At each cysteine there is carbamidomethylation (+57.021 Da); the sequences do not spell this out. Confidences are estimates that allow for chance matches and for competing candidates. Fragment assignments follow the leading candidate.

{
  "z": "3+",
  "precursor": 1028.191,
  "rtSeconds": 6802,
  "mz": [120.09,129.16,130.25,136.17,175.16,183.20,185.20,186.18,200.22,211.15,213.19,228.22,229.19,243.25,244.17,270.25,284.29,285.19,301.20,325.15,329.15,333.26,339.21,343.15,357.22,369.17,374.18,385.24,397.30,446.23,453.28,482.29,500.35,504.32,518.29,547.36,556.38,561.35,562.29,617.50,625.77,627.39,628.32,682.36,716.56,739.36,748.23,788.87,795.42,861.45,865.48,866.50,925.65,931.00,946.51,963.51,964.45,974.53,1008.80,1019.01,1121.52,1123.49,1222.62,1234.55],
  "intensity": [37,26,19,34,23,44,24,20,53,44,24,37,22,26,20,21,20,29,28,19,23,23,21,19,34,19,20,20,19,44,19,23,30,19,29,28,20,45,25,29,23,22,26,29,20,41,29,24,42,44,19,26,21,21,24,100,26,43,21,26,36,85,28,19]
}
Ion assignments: 333.26: y3 +GEK, 446.23: y4 +L, 561.35: y5 +D, 795.42: y7 +SF, 866.50: y8 +A, 963.51: y9 +P, 482.29: y9++, 1123.49: y10 +C, 1222.62: y11 +V, 211.15: b2 +LP, 748.23: b7, 861.45: b8 +I, 974.53: b9 +L, 1121.52: b10 +F, 1234.55: b11 +I, 682.36: b12++ +E, 739.36: b13++ +N, 788.87: b14++ +V, 931.00: b17++ +GNL, 129.16: y1-H2O, 865.48: b16-H2O++, 183.20: a2, 946.51: a9 or y9-NH3, 120.09: imm F, 964.45: y9 13C
What it could be:
  LPLDDHGILFIENVGNLVCPASFDLGEK | 0.99
Modifications: only the fixed ones | Formula: C139H216N34O43S | Residues the ladder does not order: L1-P2, L3-G7, G15-L17, S22-F23, G26-K28

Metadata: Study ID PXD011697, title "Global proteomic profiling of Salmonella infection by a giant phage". The analysed material came from Salmonella phage SPN3US. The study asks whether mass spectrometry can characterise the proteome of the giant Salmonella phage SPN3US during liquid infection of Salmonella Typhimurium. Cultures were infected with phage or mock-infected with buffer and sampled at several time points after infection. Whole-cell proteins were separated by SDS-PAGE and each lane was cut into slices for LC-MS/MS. Sample conditions: material: cells; medium: M9CA medium with glucose. The peptides come from proteins digested with trypsin. Acquired on Orbitrap Fusion Lumos. Fragments were measured at unit resolution, so match them within 0.5 m/z.